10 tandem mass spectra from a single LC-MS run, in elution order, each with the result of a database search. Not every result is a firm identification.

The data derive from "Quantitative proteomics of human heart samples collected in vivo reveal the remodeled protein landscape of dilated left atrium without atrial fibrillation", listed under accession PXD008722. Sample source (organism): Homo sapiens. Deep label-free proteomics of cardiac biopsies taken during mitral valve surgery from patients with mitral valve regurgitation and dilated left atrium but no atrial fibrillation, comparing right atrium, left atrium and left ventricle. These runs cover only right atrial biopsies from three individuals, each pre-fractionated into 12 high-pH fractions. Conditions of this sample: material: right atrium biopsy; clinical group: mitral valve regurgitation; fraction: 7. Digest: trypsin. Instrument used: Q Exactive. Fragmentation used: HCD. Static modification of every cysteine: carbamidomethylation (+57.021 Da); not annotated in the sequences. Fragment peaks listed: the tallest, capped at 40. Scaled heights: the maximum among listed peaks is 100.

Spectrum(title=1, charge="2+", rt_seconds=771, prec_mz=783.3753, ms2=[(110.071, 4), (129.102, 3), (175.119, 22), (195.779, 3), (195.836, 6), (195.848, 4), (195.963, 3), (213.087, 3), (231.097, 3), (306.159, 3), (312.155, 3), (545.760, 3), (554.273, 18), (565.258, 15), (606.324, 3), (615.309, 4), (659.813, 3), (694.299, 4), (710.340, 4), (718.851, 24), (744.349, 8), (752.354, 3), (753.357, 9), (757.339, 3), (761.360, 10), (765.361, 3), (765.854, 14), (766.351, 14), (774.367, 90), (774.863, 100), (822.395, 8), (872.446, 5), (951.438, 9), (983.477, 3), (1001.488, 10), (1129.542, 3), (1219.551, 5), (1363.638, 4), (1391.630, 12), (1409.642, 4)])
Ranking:
1. ETVEREKEQMMR (very strong, 99%)
Molecular formula: C62H108N20O23S2 | Precursor error: +1.5 ppm | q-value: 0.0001
Labelled peaks:
774.863  precursor-NH3²⁺
774.367  precursor-H2O²⁺
718.851  y11²⁺
175.119  y1
554.273  y8²⁺
565.258  y4
1391.630  b11
1001.488  b8
951.438  y7
822.395  y6
744.349  b6
872.446  b7
1219.551  y9-NH3
615.309  b5
694.299  y5
1363.638  a11
710.340  y11-NH3²⁺
659.813  y10-NH3²⁺
545.760  y8-NH3²⁺
983.477  b8-H2O
312.155  b3-H2O
231.097  b2
213.087  b2-H2O
1129.542  b9
306.159  y2

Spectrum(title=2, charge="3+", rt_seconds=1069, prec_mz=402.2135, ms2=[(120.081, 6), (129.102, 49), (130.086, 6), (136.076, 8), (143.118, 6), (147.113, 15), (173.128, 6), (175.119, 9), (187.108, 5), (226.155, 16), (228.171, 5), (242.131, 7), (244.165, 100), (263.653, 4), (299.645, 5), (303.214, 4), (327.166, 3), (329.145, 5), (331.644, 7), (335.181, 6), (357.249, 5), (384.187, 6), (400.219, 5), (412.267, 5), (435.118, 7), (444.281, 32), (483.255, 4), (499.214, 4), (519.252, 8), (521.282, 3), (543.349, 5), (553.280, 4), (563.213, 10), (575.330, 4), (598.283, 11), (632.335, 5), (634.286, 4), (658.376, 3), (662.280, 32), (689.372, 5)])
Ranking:
1. VKGDM[Oxidation]DVSLPK (very strong, 99%)
Molecular formula: C51H89N13O18S | Precursor error: +1.4 ppm | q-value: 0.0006
Labelled peaks:
244.165  y2
129.102  y1-H2O
444.281  y4
662.280  b6
226.155  y2-H2O
147.113  y1
598.283  b6-CH4SO
331.644  b6²⁺
435.118  internal GDM[Oxidation]D
130.086  y1-NH3
357.249  y3
400.219  b4
187.108  internal VS
543.349  y5
228.171  b2
483.255  b5-CH4SO
553.280  y10²⁺
634.286  a6
658.376  y6
521.282  y10-CH4SO²⁺

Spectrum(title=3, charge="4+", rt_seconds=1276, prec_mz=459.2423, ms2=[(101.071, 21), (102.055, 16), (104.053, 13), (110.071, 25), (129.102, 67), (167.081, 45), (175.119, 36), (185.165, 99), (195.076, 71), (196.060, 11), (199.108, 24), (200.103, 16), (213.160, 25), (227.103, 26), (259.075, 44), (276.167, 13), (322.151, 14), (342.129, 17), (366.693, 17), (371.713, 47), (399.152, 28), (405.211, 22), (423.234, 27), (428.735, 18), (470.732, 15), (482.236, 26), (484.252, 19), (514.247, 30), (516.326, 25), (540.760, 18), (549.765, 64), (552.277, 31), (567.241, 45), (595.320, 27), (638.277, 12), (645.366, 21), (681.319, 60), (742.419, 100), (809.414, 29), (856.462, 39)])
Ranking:
1. VIPEDGPAAQNPENVKR (strong, 90%)
Molecular formula: C78H128N24O27 | Precursor error: +1.1 ppm | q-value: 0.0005
Labelled peaks:
742.419  y6
185.165  a2
371.713  y6²⁺
567.241  internal PEDGPA
856.462  y7
175.119  y1
399.152  internal PEDG
482.236  internal PAAQN
213.160  b2
516.326  y4
101.071  Q immonium
645.366  y5
484.252  y8-NH3²⁺
428.735  y7²⁺
342.129  internal PED
102.055  E immonium
Further peaks fit a co-eluting peptide: EM[Oxidation]ASMKEEFTR (3+, m/z 458.87): y2 276.167, y3 423.234, y4 552.277, y5 681.319, y6 809.414

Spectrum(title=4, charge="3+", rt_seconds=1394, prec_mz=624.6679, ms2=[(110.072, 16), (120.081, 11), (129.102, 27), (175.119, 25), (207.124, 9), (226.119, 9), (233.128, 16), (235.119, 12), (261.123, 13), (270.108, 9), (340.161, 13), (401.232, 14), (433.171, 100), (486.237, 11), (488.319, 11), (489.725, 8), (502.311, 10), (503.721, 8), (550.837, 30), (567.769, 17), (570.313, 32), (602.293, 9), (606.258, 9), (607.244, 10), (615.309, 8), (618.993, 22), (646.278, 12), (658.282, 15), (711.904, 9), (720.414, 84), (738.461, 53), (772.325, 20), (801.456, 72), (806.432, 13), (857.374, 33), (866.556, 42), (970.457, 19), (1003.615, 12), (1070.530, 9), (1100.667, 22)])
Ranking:
1. LFDNHLGKSANFQKPR (weak, 60%)
Labelled peaks:
175.119  y1
618.993  precursor-NH3³⁺
110.072  H immonium
806.432  y14²⁺
120.081  F immonium

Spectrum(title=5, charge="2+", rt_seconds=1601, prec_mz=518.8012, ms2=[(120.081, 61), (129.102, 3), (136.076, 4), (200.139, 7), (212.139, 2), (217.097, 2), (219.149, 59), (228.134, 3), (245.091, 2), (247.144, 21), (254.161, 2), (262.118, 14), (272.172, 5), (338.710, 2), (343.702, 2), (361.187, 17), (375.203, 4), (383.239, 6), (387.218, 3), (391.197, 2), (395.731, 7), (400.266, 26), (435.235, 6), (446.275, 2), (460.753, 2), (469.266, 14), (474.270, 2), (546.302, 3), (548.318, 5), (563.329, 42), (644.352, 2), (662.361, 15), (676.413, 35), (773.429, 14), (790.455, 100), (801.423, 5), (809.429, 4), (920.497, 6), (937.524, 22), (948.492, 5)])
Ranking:
1. VFNLYPRK (very strong, 99%)
Molecular formula: C50H77N13O11 | Precursor error: +1.2 ppm | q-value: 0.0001
Labelled peaks:
790.455  y6
120.081  F immonium
219.149  a2
563.329  y4
676.413  y5
400.266  y3
937.524  y7
247.144  b2
361.187  b3
262.118  internal FN
773.429  y6-NH3
469.266  y7²⁺
395.731  y6²⁺
200.139  internal NL-CO
383.239  y3-NH3
920.497  y7-NH3
375.203  internal FNL
136.076  Y immonium
228.134  internal NL
546.302  y4-NH3
129.102  y1-H2O
387.218  y6-NH3²⁺
460.753  y7-NH3²⁺
254.161  internal PR
446.275  a4
474.270  b4
338.710  y5²⁺
391.197  internal NLY

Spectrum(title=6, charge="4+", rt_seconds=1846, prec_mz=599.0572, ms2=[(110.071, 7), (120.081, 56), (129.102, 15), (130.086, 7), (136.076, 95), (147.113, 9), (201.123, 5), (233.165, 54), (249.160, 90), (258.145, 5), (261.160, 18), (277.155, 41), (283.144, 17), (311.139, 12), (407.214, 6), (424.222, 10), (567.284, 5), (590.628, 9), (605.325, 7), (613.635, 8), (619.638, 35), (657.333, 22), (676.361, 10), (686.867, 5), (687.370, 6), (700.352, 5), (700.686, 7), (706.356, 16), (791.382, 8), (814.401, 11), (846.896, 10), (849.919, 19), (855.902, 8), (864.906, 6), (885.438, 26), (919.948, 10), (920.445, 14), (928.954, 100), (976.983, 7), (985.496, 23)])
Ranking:
1. LYFLSAASRPLCSGGHASNKEK (strong, 90%)
Molecular formula: C104H165N31O32S | Precursor error: +1.6 ppm | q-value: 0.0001
Labelled peaks:
928.954  y18²⁺
136.076  Y immonium
249.160  a2
120.081  F immonium
233.165  internal FL-CO
277.155  b2
619.638  y18³⁺
885.438  y17²⁺
985.496  y19²⁺
657.333  y19³⁺
849.919  y16²⁺
261.160  internal FL
283.144  internal YF-CO
706.356  y20³⁺
129.102  y1-H2O
920.445  y18-NH3²⁺
311.139  internal YF
814.401  y15²⁺
676.361  y6
424.222  b3
919.948  y18-H2O²⁺
147.113  y1
590.628  y17³⁺
976.983  y19-NH3²⁺
110.071  H immonium
130.086  y1-NH3
605.325  y5
407.214  y7²⁺
201.123  internal LS
258.145  y2-H2O

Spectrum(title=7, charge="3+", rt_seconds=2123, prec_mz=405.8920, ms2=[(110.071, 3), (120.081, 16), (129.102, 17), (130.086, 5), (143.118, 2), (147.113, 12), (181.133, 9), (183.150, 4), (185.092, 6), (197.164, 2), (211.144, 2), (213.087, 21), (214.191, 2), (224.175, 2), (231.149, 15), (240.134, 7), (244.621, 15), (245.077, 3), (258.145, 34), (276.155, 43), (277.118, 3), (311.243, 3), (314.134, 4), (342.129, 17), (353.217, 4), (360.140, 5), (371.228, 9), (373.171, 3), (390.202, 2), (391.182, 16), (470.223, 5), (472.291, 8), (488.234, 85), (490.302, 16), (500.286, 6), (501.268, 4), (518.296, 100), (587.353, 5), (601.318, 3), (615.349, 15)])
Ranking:
1. KIEFPLPDEK (very strong, 99%)
Molecular formula: C57H90N12O17 | Precursor error: -0.4 ppm | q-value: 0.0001
Labelled peaks:
518.296  b4
488.234  y4
276.155  y2
258.145  y2-H2O
213.087  internal PD
342.129  internal PDE
129.102  y1-H2O
391.182  y3
120.081  F immonium
490.302  a4
615.349  b5
244.621  y4²⁺
147.113  y1
371.228  b3
185.092  internal PD-CO
500.286  b4-H2O
130.086  y1-NH3
470.223  y4-H2O
587.353  a5
501.268  b4-NH3
183.150  internal PL-CO
353.217  b3-H2O
601.318  y5
277.118  internal EF
245.077  internal DE
373.171  y3-H2O
390.202  internal IEF
214.191  a2
211.144  internal PL
224.175  b2-H2O

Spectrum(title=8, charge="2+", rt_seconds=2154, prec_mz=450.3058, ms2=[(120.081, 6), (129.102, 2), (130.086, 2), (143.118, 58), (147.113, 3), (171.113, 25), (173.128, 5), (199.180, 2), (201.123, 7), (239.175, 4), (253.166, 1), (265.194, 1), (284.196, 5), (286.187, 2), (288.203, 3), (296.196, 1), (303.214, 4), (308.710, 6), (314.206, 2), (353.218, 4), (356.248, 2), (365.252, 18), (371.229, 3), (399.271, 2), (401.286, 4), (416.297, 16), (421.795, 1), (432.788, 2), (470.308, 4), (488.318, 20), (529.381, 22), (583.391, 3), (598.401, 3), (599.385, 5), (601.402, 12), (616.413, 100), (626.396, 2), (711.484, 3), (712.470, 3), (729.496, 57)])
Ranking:
1. GLLSILRK (very strong, 99%)
Molecular formula: C41H78N12O10 | Precursor error: +0.7 ppm | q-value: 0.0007
Labelled peaks:
616.413  y5
143.118  a2
729.496  y6
171.113  b2
529.381  y4
365.252  y6²⁺
416.297  y3
201.123  internal LS
308.710  y5²⁺
173.128  internal LS-CO
599.385  y5-NH3
284.196  b3
353.218  b4-H2O
470.308  internal SILR
303.214  y2
711.484  y6-H2O
712.470  y6-NH3
371.229  b4
598.401  y5-H2O
147.113  y1
129.102  y1-H2O
130.086  y1-NH3
314.206  internal LLS
399.271  y3-NH3
286.187  y2-NH3
356.248  y6-H2O²⁺
296.196  internal LLS-H2O
421.795  y7²⁺
265.194  y4²⁺

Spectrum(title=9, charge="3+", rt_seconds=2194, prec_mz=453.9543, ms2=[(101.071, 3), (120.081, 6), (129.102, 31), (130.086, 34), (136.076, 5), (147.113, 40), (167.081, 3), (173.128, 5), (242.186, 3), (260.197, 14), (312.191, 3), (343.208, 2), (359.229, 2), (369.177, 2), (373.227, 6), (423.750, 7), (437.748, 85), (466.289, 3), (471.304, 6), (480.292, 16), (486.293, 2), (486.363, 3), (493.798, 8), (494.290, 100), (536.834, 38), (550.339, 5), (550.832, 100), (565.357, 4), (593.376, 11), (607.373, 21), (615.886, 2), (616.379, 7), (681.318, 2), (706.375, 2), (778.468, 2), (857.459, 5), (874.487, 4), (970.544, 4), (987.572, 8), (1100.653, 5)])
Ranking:
1. RRLGVYELLLK (very strong, 99%)
Molecular formula: C63H110N18O15 | Precursor error: +0.9 ppm | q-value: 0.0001
Labelled peaks:
550.832  b9²⁺
494.290  b8²⁺
437.748  b7²⁺
147.113  y1
130.086  y1-NH3
129.102  y1-H2O
607.373  b10²⁺
260.197  y2
593.376  y10-H2O²⁺
987.572  b8
373.227  b6²⁺
1100.653  b9
136.076  Y immonium
857.459  b7-NH3
874.487  b7
565.357  b5-NH3
970.544  b8-NH3
466.289  b4-NH3
486.363  y4
312.191  y8³⁺
242.186  y2-H2O
778.468  y6

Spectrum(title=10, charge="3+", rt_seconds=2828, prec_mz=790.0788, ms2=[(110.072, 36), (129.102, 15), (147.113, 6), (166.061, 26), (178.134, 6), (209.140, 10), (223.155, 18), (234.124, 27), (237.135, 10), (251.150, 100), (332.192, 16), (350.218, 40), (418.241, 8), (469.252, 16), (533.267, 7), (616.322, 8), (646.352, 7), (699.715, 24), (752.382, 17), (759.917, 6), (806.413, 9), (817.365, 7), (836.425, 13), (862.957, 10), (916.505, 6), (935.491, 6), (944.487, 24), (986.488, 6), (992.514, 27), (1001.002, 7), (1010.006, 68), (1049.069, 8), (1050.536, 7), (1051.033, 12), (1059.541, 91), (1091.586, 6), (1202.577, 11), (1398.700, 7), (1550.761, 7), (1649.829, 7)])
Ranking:
1. LHVMYIGRPVPAMTWFHGQK (very strong, 99%)
Molecular formula: C111H166N30O24S2 | Precursor error: +0.5 ppm | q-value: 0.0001
Labelled peaks:
251.150  b2
1059.541  y18²⁺
1010.006  y17²⁺
350.218  b3
110.072  H immonium
944.487  y16²⁺
223.155  a2
752.382  y19³⁺
332.192  y3
469.252  y4
129.102  y1-H2O
1051.033  y18-NH3²⁺
1202.577  y10
209.140  internal HV-CO
237.135  internal HV
862.957  y15²⁺
806.413  y14²⁺
616.322  y5
1398.700  y12
1001.002  y17-H2O²⁺
147.113  y1